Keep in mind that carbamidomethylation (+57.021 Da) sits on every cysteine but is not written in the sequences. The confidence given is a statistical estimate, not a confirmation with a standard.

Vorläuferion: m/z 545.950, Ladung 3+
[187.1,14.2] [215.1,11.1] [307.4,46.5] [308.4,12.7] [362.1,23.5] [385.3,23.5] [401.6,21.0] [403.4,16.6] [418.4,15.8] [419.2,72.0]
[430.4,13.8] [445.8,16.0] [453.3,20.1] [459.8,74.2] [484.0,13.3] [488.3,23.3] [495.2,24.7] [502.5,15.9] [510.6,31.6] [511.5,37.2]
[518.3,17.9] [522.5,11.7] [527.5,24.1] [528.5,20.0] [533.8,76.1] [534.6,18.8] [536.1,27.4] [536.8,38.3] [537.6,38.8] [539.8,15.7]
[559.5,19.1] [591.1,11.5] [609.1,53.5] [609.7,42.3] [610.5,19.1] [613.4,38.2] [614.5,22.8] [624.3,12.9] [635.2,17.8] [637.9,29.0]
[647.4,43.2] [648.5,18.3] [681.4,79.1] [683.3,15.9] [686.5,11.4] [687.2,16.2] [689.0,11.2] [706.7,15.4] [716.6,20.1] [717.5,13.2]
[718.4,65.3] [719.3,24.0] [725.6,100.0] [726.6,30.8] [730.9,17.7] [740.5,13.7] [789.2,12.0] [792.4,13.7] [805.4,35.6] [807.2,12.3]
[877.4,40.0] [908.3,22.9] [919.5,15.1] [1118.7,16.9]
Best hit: SVANGYAAALAEVGQSK 99%
Molecular formula: C70H114N20O25
Intensity explained: 35%
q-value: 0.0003
From protein: Uncharacterized protein (KP509_36G009700, A0A8T2QB01)
Protein positions: 76-92
Organism: Ceratopteris richardii
Observed mass: 1634.828 Da
Residues whose order the peaks leave open: S1-V2, A3-A9, Q15-K17
Peak identities: 362.1 = y3; 419.2 = y4; 518.3 = y5; 647.4 = y6; 718.4 = y7; 725.6 = y15(2+); 187.1 = b2; 805.4 = b9; 403.4 = b9(2+); 459.8 = b10(2+); 495.2 = b11(2+); 609.1 = b13(2+); 637.9 = b14(2+); 648.5 = y6 isotope; 719.3 = y7 isotope

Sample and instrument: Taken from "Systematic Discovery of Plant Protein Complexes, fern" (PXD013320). The sample comes from Ceratopteris richardii. The digesting enzyme was trypsin. Data acquired on Orbitrap Fusion. The fragment scans are low resolution (about ±0.5 m/z).